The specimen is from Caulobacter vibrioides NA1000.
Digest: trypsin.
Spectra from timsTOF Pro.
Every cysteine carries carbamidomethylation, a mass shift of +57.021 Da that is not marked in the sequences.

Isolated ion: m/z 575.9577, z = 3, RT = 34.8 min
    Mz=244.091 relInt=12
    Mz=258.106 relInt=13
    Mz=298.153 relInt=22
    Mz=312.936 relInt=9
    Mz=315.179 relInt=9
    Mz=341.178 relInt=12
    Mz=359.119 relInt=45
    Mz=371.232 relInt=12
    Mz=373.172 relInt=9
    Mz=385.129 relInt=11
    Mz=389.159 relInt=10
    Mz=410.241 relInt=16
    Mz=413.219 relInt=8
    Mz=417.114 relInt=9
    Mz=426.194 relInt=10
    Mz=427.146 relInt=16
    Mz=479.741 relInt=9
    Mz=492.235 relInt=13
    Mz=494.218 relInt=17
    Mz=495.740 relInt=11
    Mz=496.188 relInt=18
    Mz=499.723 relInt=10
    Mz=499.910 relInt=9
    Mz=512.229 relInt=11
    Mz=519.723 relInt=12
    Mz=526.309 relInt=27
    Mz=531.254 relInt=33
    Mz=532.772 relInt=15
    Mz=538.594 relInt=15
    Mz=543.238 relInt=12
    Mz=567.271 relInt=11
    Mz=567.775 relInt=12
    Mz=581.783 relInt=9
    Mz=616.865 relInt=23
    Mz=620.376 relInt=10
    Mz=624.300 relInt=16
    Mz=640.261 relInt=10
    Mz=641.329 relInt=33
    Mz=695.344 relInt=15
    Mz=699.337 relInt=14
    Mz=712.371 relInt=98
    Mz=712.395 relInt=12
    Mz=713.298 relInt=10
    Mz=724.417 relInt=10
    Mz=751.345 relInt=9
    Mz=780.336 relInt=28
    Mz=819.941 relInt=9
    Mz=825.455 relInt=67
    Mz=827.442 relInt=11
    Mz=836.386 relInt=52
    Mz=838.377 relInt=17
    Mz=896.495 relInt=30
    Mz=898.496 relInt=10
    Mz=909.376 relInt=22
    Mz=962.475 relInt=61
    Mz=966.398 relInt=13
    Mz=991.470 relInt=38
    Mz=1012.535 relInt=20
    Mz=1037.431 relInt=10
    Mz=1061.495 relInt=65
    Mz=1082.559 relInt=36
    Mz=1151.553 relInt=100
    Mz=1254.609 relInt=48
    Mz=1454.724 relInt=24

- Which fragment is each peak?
  526.31: y4; 641.33: y5 +D; 712.37: y6 +A; 825.46: y7 +I; 896.50: y8 +A; 1082.56: y10 +AD; 1254.61: y12 +GD; 1454.72: y14 +SL; 695.34: y6-17; 532.77: y10-18^2; 341.18: b4-18; 244.09: internal GDA; 258.11: internal ADA; 359.12: internal GDAD; 373.17: internal SLGD

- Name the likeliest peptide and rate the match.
  LGTSLGDADAIADLHTR (strong)

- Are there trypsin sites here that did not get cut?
  No missed cleavages.

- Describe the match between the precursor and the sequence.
  Computed m/z 575.9637, giving -10.4 ppm error.